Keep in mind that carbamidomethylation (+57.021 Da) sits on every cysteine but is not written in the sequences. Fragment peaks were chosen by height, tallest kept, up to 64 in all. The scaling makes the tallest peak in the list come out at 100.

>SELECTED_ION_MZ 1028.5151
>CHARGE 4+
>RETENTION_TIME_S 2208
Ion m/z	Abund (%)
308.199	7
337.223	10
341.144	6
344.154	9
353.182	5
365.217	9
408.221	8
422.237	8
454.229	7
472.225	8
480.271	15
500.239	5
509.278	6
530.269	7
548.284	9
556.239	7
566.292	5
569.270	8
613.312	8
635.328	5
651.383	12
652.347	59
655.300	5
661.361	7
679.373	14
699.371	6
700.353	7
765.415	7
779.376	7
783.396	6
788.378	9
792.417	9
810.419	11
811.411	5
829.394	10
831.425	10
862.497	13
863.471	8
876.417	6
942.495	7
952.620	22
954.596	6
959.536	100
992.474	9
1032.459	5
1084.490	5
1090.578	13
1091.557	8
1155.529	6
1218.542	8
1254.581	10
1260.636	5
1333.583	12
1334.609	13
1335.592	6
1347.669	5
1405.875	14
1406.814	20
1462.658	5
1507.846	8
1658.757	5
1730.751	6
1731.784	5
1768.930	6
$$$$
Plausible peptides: {"SQQQKPEEEAVSSSQSPTATEIPGPLGSGLMPPLPFFNK": "highly likely"}
Monoisotopic mass: 4110.0256 Da; Precursor mass error: +1.4 ppm; Backbone bonds with an ion: 12 of 38
Fragment annotation:
308.20,int(PPL)
344.15,b(3)
365.22,int(IPGP)
408.22,y(3)
422.24,int(PGPLG)
480.27,y(8) 2+
569.27,b(10)-H2O 2+
635.33,y(5)-NH3
652.35,y(5)
765.42,y(6)
862.50,y(7)
942.50,y(8)-NH3
959.54,y(8)
1084.49,b(9)
1090.58,y(9)
1155.53,b(10)
1254.58,b(11)
1730.75,b(16)
1768.93,y(17)

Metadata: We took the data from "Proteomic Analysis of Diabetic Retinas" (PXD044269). Sample from Mus musculus. Experimental condition: strain: C57BL/6J; material: retina; extract: global proteome (no glycan enrichment). Cleavage enzyme: trypsin. The experiment used LTQ Orbitrap Velos as its mass spectrometer.